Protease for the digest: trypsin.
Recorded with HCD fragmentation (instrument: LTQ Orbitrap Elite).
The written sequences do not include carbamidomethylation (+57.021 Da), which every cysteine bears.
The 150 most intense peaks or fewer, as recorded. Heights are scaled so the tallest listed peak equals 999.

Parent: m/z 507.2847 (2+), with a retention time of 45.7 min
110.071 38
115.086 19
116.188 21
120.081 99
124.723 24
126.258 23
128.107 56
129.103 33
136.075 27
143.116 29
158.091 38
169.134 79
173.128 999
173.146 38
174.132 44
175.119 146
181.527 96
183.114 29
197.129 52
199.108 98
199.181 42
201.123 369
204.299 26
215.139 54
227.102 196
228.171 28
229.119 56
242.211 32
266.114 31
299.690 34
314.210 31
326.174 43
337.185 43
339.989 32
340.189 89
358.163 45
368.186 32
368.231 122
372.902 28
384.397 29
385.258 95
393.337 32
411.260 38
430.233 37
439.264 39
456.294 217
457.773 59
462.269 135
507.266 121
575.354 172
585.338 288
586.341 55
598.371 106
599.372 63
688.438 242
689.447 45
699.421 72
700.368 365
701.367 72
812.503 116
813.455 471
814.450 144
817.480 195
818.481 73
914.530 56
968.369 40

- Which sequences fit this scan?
  SILDEAPLR
Posterior probability: 0.99
Runners-up: none found

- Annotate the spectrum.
  158.091	y1-NH3
173.128	a2
174.132	a2 13C
175.119	y1
183.114	b2-H2O
201.123	b2
229.119	int LD
314.210	b3
358.163	int LDE
368.231	y3-NH3
385.258	y3
439.264	y4-NH3
456.294	y4
585.338	y5
586.341	y5 13C
700.368	y6
701.367	y6 13C
813.455	y7

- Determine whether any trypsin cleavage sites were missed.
  No missed cleavages.

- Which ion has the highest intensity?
  Ion: a2. m/z: 173.128. Corresponds to the first 2 residues (SI), charge 1+, minus CO.